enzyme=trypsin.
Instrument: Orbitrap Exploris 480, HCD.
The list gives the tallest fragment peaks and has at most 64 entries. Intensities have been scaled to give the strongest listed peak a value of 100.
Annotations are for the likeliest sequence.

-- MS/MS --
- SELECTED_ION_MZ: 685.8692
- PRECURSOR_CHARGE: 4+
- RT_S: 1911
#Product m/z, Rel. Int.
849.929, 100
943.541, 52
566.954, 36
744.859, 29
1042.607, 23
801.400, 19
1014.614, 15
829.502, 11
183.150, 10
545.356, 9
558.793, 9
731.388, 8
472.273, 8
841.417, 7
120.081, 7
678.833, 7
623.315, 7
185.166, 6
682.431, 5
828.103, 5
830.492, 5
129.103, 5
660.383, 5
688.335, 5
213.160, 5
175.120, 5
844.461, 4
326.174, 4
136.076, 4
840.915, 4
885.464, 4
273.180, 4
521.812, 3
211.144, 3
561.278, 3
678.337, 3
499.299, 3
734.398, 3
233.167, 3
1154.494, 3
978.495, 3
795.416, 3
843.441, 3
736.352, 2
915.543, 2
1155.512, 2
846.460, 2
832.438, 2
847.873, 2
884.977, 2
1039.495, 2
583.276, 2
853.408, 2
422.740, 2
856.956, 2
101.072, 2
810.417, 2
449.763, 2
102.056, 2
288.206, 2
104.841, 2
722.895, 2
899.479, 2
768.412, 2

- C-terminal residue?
  Arginine, symbol R.

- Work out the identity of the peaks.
  y1 (175.120); y2 (288.206); y4 (545.356); y4 2+ (273.180); y5 (660.383); y7 (846.460); y10 2+ (558.793); y11 2+ (623.315); y13 2+ (744.859); y14 2+ (801.400); y15 2+ (849.929); y15 3+ (566.954); y21 3+ (810.417); y22 3+ (843.441); b2 (213.160); b6 (682.431); b7 (829.502); b8 (943.541); b8 2+ (472.273); b9 (1042.607); b9 2+ (521.812); y12-H2O 2+ (678.337); y12-NH3 2+ (678.833); y13-NH3 2+ (736.352); y15-H2O 2+ (840.915); y15-NH3 2+ (841.417); b15-H2O 2+ (832.438); a2 (185.166); a8 (915.543); a9 (1014.614); internal PL-CO (183.150); internal PL (211.144); internal PLD (326.174); internal PLDQE (583.276); imm(Q) (101.072); imm(E) (102.056); imm(F) (120.081)

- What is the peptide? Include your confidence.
  VLVRVDFNVPLDQEGNVADDTRIR
Confidence: 99%
Competing matches: none in contention

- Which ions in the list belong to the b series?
  b2, b6, b7, b8 and b9.

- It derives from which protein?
  Phosphoglycerate kinase (pgk, A0A1M6C497, Desulfofundulus thermosubterraneus), residues 15 to 38.